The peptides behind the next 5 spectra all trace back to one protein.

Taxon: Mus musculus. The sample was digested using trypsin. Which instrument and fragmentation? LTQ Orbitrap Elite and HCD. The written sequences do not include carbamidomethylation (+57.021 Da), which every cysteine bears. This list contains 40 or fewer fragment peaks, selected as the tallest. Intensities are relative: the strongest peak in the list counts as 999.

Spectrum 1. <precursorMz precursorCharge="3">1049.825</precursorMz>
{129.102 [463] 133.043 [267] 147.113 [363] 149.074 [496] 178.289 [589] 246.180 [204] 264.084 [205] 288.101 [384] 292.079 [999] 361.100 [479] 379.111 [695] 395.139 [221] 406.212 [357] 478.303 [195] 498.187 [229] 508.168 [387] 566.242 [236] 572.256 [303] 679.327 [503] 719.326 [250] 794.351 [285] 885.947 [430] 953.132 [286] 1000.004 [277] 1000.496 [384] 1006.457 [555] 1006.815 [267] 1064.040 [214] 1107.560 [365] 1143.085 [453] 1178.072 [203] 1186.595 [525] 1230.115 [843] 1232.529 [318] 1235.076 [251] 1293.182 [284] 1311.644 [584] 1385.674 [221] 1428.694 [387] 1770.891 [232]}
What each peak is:
147.11: y1
246.18: y2
406.21: y3
566.24: y4
679.33: y5
794.35: y6
1232.53: y10
1770.89: y15
885.95: y15++
1000.00: y17++
1064.04: y18++
1107.56: y19++
1143.09: y20++
1186.60: y21++
1230.12: y22++
1311.64: y23++
1428.69: y25++
292.08: b2
379.11: b3
1235.08: b22++
129.10: y1-H2O
361.10: b3-H2O
508.17: b4-H2O
264.08: a2
395.14: int(CSF)
133.04: imm(C(cam))
First choice: MCSFYSSASKLDGVILRPEPDDLCCVK (99%)

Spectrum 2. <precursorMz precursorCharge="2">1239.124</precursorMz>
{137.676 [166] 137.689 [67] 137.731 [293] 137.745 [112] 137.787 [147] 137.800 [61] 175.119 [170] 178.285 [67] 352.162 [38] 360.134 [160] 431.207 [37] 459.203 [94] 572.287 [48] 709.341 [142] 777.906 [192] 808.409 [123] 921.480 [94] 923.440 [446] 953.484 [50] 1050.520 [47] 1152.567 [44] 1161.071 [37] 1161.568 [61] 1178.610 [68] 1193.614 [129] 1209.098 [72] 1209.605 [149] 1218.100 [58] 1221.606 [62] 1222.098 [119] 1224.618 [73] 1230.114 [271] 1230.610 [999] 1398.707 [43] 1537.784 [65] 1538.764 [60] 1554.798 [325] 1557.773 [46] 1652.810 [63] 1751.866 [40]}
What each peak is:
175.12: y1
921.48: y8
1050.52: y9
1178.61: y10
1554.80: y13
777.91: y13++
953.48: y16++
360.13: b3
459.20: b4
572.29: b5
709.34: b6
808.41: b7
923.44: b8
1537.78: y13-NH3
1538.76: b13-H2O
1652.81: b14-NH3
1751.87: b15-NH3
431.21: a4
1230.11: prec-H2O++
1230.61: prec-NH3++
352.16: int(HVD)
First choice: CAQVLHVDYGRKELVSCSSLR (99%)

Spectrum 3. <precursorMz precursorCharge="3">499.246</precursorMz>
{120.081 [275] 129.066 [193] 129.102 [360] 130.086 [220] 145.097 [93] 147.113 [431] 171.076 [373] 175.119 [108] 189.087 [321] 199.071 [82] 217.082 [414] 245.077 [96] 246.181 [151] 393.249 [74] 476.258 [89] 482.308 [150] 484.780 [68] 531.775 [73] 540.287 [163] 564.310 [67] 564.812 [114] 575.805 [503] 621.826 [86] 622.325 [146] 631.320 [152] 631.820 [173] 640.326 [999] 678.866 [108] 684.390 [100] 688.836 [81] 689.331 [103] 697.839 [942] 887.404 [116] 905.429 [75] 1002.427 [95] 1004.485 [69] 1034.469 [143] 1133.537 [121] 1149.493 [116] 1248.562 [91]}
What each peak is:
147.11: y1
246.18: y2
393.25: y3
476.26: y7++
540.29: y8++
575.81: y9++
640.33: y10++
697.84: y11++
217.08: b2
129.10: y1-H2O
130.09: y1-NH3
531.78: y8-NH3++
631.32: y10-H2O++
688.84: y11-H2O++
689.33: y11-NH3++
199.07: b2-H2O
189.09: a2
245.08: int(DE)
120.08: imm(F)
631.82: y10-H2O++ isotope
First choice: TDEAQIRCEFVK (99%)

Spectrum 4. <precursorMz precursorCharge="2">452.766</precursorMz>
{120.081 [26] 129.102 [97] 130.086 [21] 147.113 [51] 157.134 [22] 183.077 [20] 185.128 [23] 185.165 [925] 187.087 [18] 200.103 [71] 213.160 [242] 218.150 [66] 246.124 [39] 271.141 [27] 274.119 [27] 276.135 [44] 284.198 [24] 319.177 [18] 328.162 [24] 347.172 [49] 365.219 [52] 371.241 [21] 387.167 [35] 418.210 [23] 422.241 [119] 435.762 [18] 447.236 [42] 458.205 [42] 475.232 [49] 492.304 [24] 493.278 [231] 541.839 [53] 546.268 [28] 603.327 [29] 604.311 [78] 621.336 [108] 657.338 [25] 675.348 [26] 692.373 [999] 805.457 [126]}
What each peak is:
147.11: y1
218.15: y2
365.22: y3
422.24: y4
493.28: y5
621.34: y6
692.37: y7
805.46: y8
213.16: b2
284.20: b3
129.10: y1-H2O
130.09: y1-NH3
604.31: y6-NH3
675.35: y7-NH3
185.17: a2
157.13: int(IA-CO)
185.13: int(IA)
200.10: int(AQ)
271.14: int(AQA)
276.14: int(AGF)
328.16: int(AQAG)
347.17: int(AGFA)
120.08: imm(F)
First choice: VIAQAGFAK (99%)

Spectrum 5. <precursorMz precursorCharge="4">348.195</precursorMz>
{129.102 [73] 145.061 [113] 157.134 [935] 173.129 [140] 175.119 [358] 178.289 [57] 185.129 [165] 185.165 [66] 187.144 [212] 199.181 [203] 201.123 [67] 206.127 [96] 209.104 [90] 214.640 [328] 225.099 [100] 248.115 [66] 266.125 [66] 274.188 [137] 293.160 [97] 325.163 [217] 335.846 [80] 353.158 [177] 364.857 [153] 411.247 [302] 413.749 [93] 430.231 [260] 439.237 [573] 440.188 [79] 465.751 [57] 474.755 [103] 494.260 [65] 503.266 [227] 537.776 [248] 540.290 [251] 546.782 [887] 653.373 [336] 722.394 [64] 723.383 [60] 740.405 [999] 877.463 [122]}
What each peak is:
175.12: y1
274.19: y2
411.25: y3
206.13: y3++
540.29: y4
653.37: y5
740.41: y6
877.46: y7
439.24: y7++
293.16: y7+++
474.76: y8++
503.27: y9++
335.85: y9+++
546.78: y10++
364.86: y10+++
185.13: b2
722.39: y6-H2O
723.38: y6-NH3
430.23: y7-H2O++
465.75: y8-H2O++
494.26: y9-H2O++
537.78: y10-H2O++
157.13: a2
145.06: int(SG)
173.13: int(IS-CO)
201.12: int(IS)
209.10: int(AH)
225.10: int(HS)
266.13: int(GAH)
353.16: int(SGAH)
First choice: ALISGAHSLEHVR (99%)

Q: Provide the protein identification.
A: Tudor domain-containing protein 6 (Tdrd6, P61407).